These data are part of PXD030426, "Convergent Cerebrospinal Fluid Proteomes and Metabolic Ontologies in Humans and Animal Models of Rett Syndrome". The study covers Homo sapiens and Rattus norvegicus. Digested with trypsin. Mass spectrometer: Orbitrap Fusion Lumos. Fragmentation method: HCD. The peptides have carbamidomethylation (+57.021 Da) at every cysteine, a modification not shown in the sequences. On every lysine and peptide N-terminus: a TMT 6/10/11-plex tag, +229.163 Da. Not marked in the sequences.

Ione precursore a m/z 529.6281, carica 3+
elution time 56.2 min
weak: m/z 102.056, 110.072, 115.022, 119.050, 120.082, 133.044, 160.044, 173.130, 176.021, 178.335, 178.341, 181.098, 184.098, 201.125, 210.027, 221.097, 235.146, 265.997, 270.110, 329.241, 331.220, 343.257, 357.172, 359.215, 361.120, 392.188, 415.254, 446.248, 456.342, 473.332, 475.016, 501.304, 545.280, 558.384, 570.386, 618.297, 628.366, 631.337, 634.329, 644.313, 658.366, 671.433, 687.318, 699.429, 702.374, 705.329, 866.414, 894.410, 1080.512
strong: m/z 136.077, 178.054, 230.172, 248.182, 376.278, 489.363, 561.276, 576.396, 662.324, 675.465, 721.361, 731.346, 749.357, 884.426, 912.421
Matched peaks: 136.08 is imm(Y), 576.40 is y3+, 376.28 is y1+, 749.36 is b5+, 731.35 is b5-H2O+, 230.17 is intact tag, 489.36 is y2+, 561.28 is b3+, 912.42 is b6+, 884.43 is a6+, 662.32 is b4+, 721.36 is a5+, 675.47 is y4+, 173.13 is int SL-CO, 359.22 is b1+, 894.41 is b6-H2O+, 644.31 is b4-H2O+, 446.25 is b2+, 558.38 is y3-H2O+, 1080.51 is b8-H2O+, 102.06 is imm(E), 331.22 is a1+, 634.33 is a4+, 201.13 is int SL
First choice: ESDTSYVSLK
Probability correct: 99%
Other possibilities: none
Mods: only the fixed ones | Explained intensity: 72% | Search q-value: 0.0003 | Organism: Homo sapiens | Stretches of unproven order: none